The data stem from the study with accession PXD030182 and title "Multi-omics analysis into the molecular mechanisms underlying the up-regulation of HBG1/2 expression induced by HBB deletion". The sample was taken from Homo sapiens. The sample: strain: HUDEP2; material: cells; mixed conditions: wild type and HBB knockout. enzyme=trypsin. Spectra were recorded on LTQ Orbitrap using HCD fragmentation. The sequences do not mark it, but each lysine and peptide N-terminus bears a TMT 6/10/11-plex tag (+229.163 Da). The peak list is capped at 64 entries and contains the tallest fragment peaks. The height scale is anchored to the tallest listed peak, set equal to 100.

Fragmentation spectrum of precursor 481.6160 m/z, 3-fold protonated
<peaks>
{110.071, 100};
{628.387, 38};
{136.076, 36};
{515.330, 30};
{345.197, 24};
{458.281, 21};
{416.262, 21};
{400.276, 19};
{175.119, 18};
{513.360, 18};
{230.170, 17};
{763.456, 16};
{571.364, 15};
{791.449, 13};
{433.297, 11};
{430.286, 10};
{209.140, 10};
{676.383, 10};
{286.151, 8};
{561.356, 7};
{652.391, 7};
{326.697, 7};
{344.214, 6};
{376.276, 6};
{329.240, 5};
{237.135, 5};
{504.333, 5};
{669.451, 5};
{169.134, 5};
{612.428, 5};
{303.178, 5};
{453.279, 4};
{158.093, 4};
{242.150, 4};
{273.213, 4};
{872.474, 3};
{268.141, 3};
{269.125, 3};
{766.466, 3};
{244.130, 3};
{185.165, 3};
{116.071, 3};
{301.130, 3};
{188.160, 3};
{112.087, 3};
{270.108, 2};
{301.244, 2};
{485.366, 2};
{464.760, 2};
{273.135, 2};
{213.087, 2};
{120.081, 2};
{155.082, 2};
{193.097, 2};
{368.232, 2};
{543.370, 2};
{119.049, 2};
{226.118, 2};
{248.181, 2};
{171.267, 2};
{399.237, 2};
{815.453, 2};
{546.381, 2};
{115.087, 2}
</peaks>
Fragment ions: 175.119 (y1+ +R) | 303.178 (y2+ +Q) | 416.262 (y3+ +I) | 515.330 (y4+ +V) | 652.391 (y5+ +H) | 326.697 (y5++) | 815.453 (y6+ +Y) | 872.474 (y7+ +G) | 345.197 (b1+ +D) | 458.281 (b2+ +I) | 571.364 (b3+ +L) | 628.387 (b4+ +G) | 791.449 (b5+ +Y) | 464.760 (b6++ +H) | 158.093 (y1-NH3+) | 286.151 (y2-NH3+) | 399.237 (y3-NH3+) | 430.286 (a2+) | 543.370 (a3+) | 763.456 (a5+) | 209.140 (int. HV-CO) | 237.135 (int. HV) | 242.150 (int. IQ) | 273.135 (int. YH-CO) | 301.130 (int. YH) | 110.071 (immonium H) | 112.087 (immonium R-NH3) | 136.076 (immonium Y) | 230.170 (cleaved tag)
Potential peptides:
* DILGYHVIQR (confidence 99%)
Mods: only the fixed ones
Elemental formula: C63[13C]4H108N17[15N]O17
Calculated monoisotopic mass: 1441.8244 Da
Precursor error: +1.2 ppm
Explained intensity: 73%
Bonds covered: 9 of 9
Species: Homo sapiens